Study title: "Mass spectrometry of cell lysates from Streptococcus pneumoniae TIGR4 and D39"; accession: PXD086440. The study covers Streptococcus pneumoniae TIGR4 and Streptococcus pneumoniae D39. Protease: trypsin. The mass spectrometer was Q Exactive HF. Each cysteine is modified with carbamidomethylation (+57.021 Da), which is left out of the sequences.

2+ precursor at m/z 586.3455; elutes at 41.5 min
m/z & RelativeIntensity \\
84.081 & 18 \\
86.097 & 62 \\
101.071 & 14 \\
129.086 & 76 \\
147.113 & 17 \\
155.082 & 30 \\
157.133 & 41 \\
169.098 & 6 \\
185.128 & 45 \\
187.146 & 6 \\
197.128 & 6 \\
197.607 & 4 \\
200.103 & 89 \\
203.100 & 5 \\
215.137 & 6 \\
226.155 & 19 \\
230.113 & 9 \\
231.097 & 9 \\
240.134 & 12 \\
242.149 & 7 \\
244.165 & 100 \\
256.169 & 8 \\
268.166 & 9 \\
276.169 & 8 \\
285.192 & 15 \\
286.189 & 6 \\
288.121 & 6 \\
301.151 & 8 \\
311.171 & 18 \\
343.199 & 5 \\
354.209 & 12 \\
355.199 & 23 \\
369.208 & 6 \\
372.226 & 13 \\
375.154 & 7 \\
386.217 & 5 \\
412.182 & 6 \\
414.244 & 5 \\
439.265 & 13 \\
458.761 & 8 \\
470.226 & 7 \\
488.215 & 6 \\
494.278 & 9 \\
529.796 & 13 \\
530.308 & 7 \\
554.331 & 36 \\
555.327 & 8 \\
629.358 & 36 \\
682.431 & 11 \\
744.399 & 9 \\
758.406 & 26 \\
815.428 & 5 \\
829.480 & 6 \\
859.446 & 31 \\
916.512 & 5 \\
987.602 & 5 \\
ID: IAASFKPAAAPK - 0.99
Modifications: none
Chemical formula: C55H90N14O14
Theoretical neutral mass: 1170.6761 Da
Share of listed intensity explained: 46%
Cleavages seen: 8 of 11
Protein match: Translation initiation factor IF-2 (infB, Q04LW0)
Position in protein: 46-57
Species: Streptococcus pneumoniae
Observed mass: 1170.676 Da
Matched peaks: 84.081: K-NH3 immonium, 86.097: L/I immonium, 147.113: y1, 157.133: a2, 185.128: b2, 226.155: y2-H2O, 230.113: int. AAS, 240.134: int. PAA, 244.165: y2, 256.169: b3, 311.171: int. PAAA, 343.199: b4, 369.208: y4-NH3, 458.761: y9^2, 494.278: y10^2, 529.796: y11^2, 554.331: y6, 682.431: y7, 829.480: y8, 916.512: y9
Looks chimeric with: GAALTEGSIQPK (2+), giving 200.103: b3, 372.226: y3, 629.358: y6, 758.406: y7, 859.446: y8